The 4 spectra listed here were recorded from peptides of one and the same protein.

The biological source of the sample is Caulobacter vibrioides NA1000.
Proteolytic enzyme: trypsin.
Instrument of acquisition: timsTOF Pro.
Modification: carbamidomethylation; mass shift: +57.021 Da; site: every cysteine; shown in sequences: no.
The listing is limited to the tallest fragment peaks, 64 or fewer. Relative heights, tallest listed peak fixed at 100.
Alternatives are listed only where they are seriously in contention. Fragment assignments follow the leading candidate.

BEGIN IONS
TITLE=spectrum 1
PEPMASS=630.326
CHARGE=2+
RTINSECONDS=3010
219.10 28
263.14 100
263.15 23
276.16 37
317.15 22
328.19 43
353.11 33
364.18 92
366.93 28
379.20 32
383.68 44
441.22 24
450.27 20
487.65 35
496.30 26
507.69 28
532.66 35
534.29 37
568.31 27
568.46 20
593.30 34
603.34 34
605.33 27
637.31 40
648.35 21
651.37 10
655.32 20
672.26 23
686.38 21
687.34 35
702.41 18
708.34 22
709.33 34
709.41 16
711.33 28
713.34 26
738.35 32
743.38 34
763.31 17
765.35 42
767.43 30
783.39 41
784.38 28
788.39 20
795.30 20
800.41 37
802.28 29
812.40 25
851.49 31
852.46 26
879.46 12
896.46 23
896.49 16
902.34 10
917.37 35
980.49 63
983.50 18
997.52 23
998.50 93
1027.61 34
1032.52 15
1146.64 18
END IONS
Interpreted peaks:
263.14 → y2
364.18 → y3
534.29 → y5
605.33 → y6
765.35 → y7
655.32 → b6
783.39 → b8
896.46 → b9
997.52 → b10
379.20 → b4-NH3
637.31 → b6-H2O
708.34 → b7-H2O
709.33 → b7-NH3
980.49 → b10-NH3
Top candidate: QPLGVCAGITPF [99%]

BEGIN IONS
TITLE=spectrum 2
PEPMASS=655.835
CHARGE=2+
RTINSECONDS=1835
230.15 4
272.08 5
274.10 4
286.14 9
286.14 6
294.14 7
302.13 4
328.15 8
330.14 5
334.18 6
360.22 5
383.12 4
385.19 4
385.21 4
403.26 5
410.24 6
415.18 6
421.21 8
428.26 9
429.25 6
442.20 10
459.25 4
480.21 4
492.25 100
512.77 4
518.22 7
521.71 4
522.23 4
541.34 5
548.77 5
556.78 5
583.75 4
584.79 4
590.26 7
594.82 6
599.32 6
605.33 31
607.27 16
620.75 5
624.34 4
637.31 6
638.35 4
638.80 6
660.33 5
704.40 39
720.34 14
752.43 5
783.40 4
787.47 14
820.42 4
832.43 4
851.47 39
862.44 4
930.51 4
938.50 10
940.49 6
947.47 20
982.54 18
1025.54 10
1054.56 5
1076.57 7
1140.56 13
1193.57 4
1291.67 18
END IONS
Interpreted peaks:
492.25 → y4
605.33 → y5
704.40 → y6
851.47 → y7
938.50 → y8
1025.54 → y9
1140.56 → y10
286.14 → b3
607.27 → b6
787.47 → y7-CH4SO
1193.57 → y11-H2O
442.20 → b5-H2O
334.18 → SFV internal
360.22 → FVI internal
421.21 → SSFV internal
Top candidate: VADSSFVIPTM[Oxidation]K [99%]

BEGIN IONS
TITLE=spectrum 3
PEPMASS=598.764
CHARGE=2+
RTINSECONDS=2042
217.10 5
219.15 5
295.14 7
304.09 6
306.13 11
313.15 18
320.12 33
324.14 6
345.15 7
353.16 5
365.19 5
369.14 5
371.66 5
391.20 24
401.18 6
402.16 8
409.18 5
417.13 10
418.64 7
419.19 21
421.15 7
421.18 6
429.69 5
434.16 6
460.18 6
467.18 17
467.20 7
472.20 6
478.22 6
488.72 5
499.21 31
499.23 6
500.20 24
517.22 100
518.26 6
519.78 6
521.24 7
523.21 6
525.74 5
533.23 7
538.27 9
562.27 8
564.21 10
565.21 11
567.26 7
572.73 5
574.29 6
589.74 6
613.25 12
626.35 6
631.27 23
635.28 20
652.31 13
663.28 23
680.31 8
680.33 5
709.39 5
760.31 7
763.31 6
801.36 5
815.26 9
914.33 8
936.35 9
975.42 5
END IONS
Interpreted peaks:
306.13 → y3
517.22 → y5
631.27 → y6
320.12 → b3
419.19 → b4
680.31 → b6
402.16 → y4-H2O
499.21 → y5-H2O
500.20 → y5-NH3
613.25 → y6-H2O
760.31 → y7-H2O
401.18 → b4-H2O
663.28 → b6-NH3
975.42 → b9-NH3
391.20 → a4
652.31 → a6
313.15 → PNT internal
Top candidate: FGDVFNPNTGE [99%]

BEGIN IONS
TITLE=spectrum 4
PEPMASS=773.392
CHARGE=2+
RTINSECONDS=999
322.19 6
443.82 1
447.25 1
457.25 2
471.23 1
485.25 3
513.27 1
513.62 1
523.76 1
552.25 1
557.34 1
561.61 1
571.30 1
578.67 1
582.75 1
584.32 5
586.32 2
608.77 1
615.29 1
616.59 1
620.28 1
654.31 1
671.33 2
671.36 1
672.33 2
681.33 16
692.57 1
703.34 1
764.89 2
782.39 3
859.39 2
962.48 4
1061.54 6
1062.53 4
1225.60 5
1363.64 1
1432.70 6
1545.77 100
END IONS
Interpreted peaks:
513.27 → y5
671.36 → y7
962.48 → y9
1061.54 → y10
681.33 → y12²⁺
1432.70 → y13
322.19 → b3
485.25 → b4
584.32 → b5
782.39 → y8-NH3
672.33 → y12-H2O²⁺
457.25 → a4
764.89 → parent-NH3²⁺
1545.77 → parent
Top candidate: IAHYVYQTGTAHGK [99%]

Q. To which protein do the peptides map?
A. methylmalonate-semialdehyde dehydrogenase (CoA acylating) (CCNA_02357, A0A0H3CA89).

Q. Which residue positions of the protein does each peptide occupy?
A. FGDVFNPNTGE (20-30), QPLGVCAGITPF (138-149), IAHYVYQTGTAHGK (229-242), VADSSFVIPTMK (487-498).

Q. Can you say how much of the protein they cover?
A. covered=49; length=498 residues; coverage=10%